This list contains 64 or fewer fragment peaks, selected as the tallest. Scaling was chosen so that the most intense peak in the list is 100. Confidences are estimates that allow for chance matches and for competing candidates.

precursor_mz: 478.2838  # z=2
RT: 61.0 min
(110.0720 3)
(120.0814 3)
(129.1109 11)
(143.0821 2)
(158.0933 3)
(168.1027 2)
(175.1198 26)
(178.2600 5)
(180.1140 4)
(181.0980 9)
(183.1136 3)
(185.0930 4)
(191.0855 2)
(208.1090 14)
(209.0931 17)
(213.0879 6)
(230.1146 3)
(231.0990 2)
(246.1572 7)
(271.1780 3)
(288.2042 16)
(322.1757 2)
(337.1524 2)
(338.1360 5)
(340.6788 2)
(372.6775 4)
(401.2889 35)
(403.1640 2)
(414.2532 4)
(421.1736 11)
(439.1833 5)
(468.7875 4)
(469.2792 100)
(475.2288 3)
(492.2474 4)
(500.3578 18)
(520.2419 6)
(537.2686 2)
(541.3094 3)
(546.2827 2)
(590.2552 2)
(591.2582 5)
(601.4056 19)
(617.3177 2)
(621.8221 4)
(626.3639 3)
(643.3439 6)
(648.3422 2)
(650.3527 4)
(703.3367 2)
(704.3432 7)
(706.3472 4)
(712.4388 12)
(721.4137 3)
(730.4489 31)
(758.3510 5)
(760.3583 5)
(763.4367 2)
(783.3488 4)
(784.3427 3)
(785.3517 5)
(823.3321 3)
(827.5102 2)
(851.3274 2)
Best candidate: QPETVILR [very high]
Formula: C42H74N12O13
Share of listed intensity explained: 67%
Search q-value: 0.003
Protein: Hypothetical conserved membrane protein (RHE_CH01840, Q2K953)
Residues: 116-123
Taxon: Rhizobium etli
Peak identities:
y1	175.1198
y2	288.2042
y3	401.2889
y4	500.3578
y5	601.4056
y6	730.4489
y7	827.5102
y7++	414.2532
y1-NH3	158.0933
y2-NH3	271.1780
y6-H2O	712.4388
b2-H2O	208.1090
b2-NH3	209.0931
b3-H2O	337.1524
b3-NH3	338.1360
b4-NH3	439.1833
b5-H2O	537.2686
b6-H2O	650.3527
b7-H2O	763.4367
precursor-H2O++	469.2792
internal-ET-H2O	213.0879
internal-ET	231.0990

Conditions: The material is from Rhizobium etli CFN 42. The sample: strain: CFN42; material: bacteroids from root nodules; setting: symbiosis with Phaseolus vulgaris; time: 18 days post-inoculation. enzyme=trypsin. Fragment spectra were generated by HCD and measured on LTQ.